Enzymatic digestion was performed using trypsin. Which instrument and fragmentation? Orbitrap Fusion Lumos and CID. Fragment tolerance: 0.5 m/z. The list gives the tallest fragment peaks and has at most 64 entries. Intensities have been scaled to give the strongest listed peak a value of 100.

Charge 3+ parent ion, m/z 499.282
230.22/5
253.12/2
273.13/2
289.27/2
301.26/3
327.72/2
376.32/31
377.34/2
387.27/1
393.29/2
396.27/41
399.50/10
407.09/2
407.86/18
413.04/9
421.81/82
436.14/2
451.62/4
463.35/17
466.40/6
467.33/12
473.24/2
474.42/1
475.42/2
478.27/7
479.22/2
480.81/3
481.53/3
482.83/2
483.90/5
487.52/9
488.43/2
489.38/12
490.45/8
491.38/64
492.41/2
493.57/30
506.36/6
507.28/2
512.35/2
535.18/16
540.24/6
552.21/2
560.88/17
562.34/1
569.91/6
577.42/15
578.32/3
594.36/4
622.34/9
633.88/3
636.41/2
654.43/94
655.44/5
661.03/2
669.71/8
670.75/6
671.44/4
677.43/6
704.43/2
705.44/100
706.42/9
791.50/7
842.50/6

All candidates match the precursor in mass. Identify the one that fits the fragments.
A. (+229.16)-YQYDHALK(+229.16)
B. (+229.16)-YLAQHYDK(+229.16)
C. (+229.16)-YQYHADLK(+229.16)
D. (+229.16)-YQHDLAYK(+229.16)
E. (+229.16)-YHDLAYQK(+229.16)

Pick B, (+229.16)-YLAQHYDK(+229.16). How many b and y ions does each candidate match? 7 for A, 14 for B, 7 for C, 7 for D and 6 for E.

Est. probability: 99%
Fragment annotation:
705.44,b4
654.43,y3
421.81,b5 2+
491.38,y2
396.27,y4 2+
376.32,y1
493.57,precursor-H2O 3+
560.88,b7 2+
577.42,b3
489.38,b2-NH3
706.42,b4 isotope
413.04,b5-H2O 2+
791.50,y4
506.36,b2
842.50,b5
655.44,y3 isotope
578.32,b3 isotope
393.29,b1
507.28,b2 isotope
492.41,y2 isotope
377.34,y1 isotope